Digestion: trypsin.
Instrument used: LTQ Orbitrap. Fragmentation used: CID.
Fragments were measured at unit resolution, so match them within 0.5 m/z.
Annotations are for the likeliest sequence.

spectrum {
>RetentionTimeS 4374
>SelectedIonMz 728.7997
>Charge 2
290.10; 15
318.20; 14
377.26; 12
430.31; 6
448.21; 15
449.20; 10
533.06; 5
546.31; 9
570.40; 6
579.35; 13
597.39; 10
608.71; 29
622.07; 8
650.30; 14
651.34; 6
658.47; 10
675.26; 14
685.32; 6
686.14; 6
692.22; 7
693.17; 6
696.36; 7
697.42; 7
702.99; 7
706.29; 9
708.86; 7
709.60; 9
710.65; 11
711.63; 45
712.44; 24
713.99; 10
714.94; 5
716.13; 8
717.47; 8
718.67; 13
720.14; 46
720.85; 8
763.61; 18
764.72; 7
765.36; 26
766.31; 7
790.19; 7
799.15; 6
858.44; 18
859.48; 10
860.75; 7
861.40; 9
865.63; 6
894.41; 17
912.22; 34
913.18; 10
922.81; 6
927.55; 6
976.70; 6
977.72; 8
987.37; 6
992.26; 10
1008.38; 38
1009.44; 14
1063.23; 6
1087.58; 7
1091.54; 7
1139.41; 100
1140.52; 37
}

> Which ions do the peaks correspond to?
1139.41: y10
720.14: precursor-18^2+
1008.38: y9
1140.52: y10 isotope
765.36: y7
894.41: y8
448.21: y4
290.10: a2
675.26: b5-17
318.20: b2
650.30: y6
579.35: y5
377.26: y3
992.26: b8-17
449.20: b3
546.31: b4-17
861.40: b7-17
692.22: b5
790.19: b6-17
766.31: y7 isotope
570.40: y10^2+
430.31: y4-18
651.34: y6 isotope

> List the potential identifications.
WMMNEDAMATEK
How sure: almost certain, 99%

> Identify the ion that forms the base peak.
m/z 1139.41 is assigned as y10, that is, the last 10 residues (MNEDAMATEK), charge 1+.

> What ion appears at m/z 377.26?
The peak at m/z 377.26 comes from y3, that is, the last 3 residues (TEK), charge 1+.